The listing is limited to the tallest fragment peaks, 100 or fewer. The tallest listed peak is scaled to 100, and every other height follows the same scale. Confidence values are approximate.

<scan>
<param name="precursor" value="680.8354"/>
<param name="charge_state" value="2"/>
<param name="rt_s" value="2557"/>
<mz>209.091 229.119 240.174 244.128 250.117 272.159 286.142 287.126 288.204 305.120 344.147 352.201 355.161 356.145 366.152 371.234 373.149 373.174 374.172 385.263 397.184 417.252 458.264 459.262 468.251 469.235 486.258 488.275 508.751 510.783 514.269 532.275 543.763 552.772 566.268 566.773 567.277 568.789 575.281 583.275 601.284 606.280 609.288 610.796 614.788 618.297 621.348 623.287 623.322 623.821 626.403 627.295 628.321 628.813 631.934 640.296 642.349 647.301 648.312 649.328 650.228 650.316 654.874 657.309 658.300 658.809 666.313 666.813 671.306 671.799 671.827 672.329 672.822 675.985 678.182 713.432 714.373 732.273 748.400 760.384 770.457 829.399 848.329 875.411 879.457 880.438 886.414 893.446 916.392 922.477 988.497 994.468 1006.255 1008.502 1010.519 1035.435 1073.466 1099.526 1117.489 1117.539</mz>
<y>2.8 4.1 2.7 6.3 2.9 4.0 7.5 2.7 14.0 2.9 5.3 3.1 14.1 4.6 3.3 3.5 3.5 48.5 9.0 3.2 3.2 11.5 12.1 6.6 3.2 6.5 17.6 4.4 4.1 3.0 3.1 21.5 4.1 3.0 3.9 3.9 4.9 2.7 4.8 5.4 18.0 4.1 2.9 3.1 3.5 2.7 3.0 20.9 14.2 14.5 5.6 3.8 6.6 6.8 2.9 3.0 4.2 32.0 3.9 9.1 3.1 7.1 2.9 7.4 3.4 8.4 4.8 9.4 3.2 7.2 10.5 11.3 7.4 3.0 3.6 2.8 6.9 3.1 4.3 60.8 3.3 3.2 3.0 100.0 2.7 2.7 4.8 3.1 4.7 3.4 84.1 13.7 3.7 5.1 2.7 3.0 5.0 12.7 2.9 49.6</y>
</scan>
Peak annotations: {"288.204": "y2 +LR", "417.252": "y3 +E", "532.275": "y4 +D", "647.301": "y5 +D", "760.384": "y6 +L", "875.411": "y7 +D", "988.497": "y8 +I", "1117.539": "y9 +E", "623.322": "y10^2 +K", "244.128": "b2 +DK", "373.174": "b3 +E", "486.258": "b4 +I", "601.284": "b5 +D", "714.373": "b6 +L", "829.399": "b7 +D", "1073.466": "b9 +DE", "514.269": "y4-H2O", "1099.526": "y9-H2O", "355.161": "b3-H2O", "356.145": "b3-NH3", "468.251": "b4-H2O", "469.235": "b4-NH3", "583.275": "b5-H2O", "458.264": "a4", "671.827": "parent-H2O^2", "229.119": "internal ID", "344.147": "internal DLD", "623.821": "y10^2 M+1", "672.329": "parent-H2O^2 M+1"}
Candidates: {"DKEIDLDDELR": "very strong"}
Mods: none | Formula: C56H93N15O24 | Monoisotopic mass: 1359.6518 Da | Error: +3.3 ppm | Share of listed intensity explained: 65% | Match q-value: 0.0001 | Observed mass: 1359.656 Da | Residues the ladder does not order: L10-R11

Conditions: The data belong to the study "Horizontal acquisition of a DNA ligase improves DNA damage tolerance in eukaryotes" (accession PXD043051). Sampled organism(s): Adineta vaga. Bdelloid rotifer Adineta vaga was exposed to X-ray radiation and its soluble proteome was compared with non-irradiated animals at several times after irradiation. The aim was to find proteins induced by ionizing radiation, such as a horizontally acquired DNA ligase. Sample conditions: material: whole animal soluble protein extract. The peptides result from digestion with trypsin. Spectra were acquired on timsTOF Pro.